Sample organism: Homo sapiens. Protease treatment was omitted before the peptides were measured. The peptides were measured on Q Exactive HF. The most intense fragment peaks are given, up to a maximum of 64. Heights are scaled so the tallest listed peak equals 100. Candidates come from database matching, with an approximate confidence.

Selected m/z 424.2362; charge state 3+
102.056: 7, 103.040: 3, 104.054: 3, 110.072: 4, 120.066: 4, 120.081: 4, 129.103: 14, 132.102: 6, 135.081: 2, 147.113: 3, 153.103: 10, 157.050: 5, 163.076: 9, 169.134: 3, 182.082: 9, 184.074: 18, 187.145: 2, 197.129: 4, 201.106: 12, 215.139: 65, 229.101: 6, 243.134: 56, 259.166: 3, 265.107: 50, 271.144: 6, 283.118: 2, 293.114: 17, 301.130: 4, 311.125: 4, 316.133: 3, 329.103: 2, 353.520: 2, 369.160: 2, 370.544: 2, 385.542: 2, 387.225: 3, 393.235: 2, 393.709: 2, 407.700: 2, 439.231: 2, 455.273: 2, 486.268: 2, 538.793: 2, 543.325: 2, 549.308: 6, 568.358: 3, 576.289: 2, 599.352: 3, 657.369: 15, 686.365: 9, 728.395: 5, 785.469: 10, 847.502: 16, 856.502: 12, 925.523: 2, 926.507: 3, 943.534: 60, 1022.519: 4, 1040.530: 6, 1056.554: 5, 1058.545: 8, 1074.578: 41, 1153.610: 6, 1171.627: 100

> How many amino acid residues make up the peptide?
Length: 12 residues.

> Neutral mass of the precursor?
1269.687 Da, i.e. (m/z − 1.00728) × 3.

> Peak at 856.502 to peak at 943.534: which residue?
Spacing 87.032 -> serine (S), residue mass 87.032.

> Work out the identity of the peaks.
  132.102 y1
  387.225 y4
  543.325 y5
  657.369 y6
  785.469 y7
  393.235 y7²⁺
  856.502 y8
  943.534 y9
  1074.578 y10
  1171.627 y11
  197.129 b2
  215.139 y2-H2O
  925.523 y9-H2O
  926.507 y9-NH3
  1153.610 y11-H2O
  169.134 a2
  201.106 PM-CO internal
  229.101 PM internal
  316.133 PMS internal
  104.054 imm M

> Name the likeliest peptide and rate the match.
{"VPMSAKNRPGTL": 0.99}

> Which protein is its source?
Sickle tail protein homolog (KIAA1217, Q5T5P2), residues 1750 to 1761.